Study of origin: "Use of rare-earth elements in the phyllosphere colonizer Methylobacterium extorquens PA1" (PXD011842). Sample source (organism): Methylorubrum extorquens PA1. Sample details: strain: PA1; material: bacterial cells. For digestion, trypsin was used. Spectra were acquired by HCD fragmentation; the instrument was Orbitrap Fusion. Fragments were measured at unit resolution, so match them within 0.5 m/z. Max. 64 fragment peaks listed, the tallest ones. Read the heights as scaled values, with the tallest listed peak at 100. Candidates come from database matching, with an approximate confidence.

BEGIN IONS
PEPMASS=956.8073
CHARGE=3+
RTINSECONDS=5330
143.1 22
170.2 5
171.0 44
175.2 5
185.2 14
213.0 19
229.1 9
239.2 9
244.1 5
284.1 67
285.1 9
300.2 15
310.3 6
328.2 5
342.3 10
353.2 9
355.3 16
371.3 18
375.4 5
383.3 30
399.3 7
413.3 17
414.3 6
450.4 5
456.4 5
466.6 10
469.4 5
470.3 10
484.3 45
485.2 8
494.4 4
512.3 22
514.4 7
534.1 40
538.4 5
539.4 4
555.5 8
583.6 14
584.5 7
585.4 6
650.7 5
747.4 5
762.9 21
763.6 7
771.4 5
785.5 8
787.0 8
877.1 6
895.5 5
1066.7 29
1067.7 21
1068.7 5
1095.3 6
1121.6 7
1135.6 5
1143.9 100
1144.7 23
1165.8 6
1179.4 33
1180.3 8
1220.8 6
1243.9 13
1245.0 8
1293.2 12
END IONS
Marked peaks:
* 143.1 = a2 or b3^2+
* 171.0 = b2
* 175.2 = y1
* 229.1 = y2-NH3
* 284.1 = b3
* 355.3 = a4
* 383.3 = y3 or b4
* 470.3 = y13^3+
* 494.4 = b5-H2O
* 512.3 = b5
* 514.4 = y4
* 534.1 = y10^2+
* 555.5 = a6
* 583.6 = y11^2+ or b6
* 762.9 = y21^3+
* 785.5 = y7
* 1066.7 = y10
* 1067.7 = y10 M+1
* 1095.3 = y20^2+
* 1143.9 = y21^2+
* 1165.8 = y11
* 1179.4 = y22^2+
* 1243.9 = y23^2+ or b24^2+
* 1293.2 = y24^2+
Proposed peptide: AVLVEAPGSQTFEMQDVPAIAEAMHAR, probability 99%
Modifications: none
Calculated mass: 2867.3946 Da
Mass error: +1.9 ppm
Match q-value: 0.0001
Precursor neutral mass: 2867.400 Da
Residues whose order the peaks leave open: A1-V2, V4-E5, G8-M14, Q15-D16, P18-I20, A21-A23, M24-A26